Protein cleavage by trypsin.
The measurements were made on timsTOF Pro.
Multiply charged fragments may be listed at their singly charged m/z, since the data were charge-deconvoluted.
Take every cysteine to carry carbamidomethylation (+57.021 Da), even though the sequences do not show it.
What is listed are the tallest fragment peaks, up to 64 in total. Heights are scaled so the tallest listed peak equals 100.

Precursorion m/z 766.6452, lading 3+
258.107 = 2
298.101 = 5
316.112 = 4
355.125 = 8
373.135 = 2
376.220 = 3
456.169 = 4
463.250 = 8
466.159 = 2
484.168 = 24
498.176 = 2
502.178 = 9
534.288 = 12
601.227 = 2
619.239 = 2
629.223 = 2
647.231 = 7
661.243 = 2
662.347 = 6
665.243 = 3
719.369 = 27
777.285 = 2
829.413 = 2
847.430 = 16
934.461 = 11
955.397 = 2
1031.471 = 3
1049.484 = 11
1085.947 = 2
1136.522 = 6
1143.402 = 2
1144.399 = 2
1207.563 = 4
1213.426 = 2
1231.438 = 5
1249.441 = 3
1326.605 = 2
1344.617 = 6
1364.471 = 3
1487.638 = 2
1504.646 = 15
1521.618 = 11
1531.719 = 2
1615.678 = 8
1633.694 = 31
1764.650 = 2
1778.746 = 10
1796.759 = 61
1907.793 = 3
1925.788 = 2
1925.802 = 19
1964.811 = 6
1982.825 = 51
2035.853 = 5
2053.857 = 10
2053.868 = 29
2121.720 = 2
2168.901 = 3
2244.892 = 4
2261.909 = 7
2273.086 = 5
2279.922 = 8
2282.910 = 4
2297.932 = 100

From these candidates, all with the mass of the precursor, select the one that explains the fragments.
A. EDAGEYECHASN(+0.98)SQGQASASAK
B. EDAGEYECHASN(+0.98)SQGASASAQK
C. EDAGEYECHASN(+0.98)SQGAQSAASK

EDAGEYECHASN(+0.98)SQGQASASAK, candidate A. Matches (b and y ions) = 25 for A, 21 for B and 23 for C.

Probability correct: 0.99
Explained peaks:
- y4, 376.220
- y5, 463.250
- y6, 534.288
- y7, 662.347
- y8, 719.369
- y9, 847.430
- y10, 934.461
- y11, 1049.484
- y12, 1136.522
- y13, 1207.563
- y14, 1344.617
- y15, 1504.646
- y16, 1633.694
- y17, 1796.759
- y18, 1925.788
- y19, 1982.825
- y20, 2053.857
- y21, 2168.901
- b3, 316.112
- b4, 373.135
- b5, 502.178
- b6, 665.243
- b11, 1249.441
- b12, 1364.471
- b16, 1764.650
- y9-H2O, 829.413
- y11-H2O, 1031.471
- y14-H2O, 1326.605
- y15-NH3, 1487.638
- y16-H2O, 1615.678
- y17-H2O, 1778.746
- y18-H2O, 1907.793
- y19-H2O, 1964.811
- y20-H2O, 2035.853
- b3-H2O, 298.101
- b4-H2O, 355.125
- b5-H2O, 484.168
- b6-H2O, 647.231
- b10-H2O, 1144.399
- b11-H2O, 1231.438
- p, 2297.932
- int AGE, 258.107
- int CHAS, 456.169
- int ECHA, 498.176